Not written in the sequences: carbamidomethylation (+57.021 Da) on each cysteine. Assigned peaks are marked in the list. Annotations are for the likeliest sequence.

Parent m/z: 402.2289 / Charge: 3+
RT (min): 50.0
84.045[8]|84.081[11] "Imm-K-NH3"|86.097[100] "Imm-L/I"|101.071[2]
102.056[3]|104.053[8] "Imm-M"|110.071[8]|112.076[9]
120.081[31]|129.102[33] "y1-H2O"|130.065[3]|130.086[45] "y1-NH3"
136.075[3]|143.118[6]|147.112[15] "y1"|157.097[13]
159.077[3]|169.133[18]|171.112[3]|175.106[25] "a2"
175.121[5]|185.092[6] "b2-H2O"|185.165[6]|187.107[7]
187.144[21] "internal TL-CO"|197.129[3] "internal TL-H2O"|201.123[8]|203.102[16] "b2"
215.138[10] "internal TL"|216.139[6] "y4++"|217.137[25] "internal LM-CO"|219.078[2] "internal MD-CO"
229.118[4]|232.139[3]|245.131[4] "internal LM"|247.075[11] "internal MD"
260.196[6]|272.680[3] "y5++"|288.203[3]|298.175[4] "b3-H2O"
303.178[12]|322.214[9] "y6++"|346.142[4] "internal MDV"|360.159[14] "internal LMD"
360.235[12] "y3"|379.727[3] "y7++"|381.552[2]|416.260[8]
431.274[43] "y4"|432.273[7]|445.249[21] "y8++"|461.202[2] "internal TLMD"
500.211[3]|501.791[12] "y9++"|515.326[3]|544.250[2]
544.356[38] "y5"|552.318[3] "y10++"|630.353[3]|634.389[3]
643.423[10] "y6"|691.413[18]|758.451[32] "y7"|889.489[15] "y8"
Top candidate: TTLMDVLAGRK, probability 99%
Modifications: none
Chemical formula: C51H93N15O16S
Bond coverage: 9 of 10
Observed mass: 1203.665 Da
Order not fixed by the main ion series: G9-R10

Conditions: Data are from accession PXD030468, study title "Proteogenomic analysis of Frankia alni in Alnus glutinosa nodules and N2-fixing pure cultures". Experimental condition: organism: Frankia alni; strain: ACN14a. Digestion was done with trypsin. The measurements were made on Q Exactive HF.